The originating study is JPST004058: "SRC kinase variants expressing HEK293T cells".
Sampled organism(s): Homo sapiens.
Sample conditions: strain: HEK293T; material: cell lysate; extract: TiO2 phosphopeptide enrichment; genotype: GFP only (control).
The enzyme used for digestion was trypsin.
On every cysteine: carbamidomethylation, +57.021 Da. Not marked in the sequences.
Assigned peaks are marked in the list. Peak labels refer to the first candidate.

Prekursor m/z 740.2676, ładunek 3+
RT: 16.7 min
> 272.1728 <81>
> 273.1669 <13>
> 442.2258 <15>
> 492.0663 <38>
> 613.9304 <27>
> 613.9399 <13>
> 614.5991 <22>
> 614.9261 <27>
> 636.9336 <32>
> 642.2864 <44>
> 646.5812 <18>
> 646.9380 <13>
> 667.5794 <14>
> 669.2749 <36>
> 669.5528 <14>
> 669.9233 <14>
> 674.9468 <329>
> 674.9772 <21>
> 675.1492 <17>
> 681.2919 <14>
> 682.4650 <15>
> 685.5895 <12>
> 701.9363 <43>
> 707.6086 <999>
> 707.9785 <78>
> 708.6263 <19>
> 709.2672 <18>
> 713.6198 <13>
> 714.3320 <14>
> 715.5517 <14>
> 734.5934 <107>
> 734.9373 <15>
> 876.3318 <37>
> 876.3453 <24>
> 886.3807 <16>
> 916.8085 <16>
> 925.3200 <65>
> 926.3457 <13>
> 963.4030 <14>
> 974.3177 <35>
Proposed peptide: no confident match